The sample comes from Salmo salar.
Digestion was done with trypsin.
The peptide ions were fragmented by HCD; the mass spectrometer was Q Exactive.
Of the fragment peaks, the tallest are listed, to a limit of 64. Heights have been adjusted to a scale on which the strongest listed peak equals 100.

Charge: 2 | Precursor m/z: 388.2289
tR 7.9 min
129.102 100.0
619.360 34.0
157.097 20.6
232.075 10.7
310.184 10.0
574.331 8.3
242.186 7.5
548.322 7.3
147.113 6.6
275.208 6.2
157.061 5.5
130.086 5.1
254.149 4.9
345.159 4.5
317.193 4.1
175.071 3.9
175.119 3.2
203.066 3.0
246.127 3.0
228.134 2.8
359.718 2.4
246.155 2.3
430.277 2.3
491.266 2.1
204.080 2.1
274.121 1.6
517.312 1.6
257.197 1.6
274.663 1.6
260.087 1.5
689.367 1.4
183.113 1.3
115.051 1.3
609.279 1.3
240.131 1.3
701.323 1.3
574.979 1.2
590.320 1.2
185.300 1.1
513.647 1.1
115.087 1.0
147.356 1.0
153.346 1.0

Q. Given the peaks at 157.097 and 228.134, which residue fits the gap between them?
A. The gap is 71.037, which matches alanine (A), residue mass 71.037.

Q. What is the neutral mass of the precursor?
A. The neutral mass is 774.443 Da, from (m/z − 1.00728) × 2.

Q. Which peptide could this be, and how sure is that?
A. GVAC[+57.0215]LKK [0.95]

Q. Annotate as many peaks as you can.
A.
147.113  y(1)
275.208  y(2)
548.322  y(4)
274.663  y(4)^2
619.360  y(5)
310.184  y(5)^2
359.718  y(6)^2
157.097  b(2)
228.134  b(3)
130.086  y(1)-17
257.197  y(2)-18
129.102  a(2)
204.080  internal-AC[+57.0215]-28
232.075  internal-AC[+57.0215]
242.186  internal-LK
246.127  internal-C[+57.0215]L-28
274.121  internal-C[+57.0215]L
345.159  internal-AC[+57.0215]L
Probably co-isolated: SDGSLAAR, charge 2, m/z 388.70; its peaks: y(1) 175.119, b(2) 203.066, y(2) 246.155, b(3) 260.087, y(3) 317.193, y(4) 430.277, y(5) 517.312, y(6) 574.331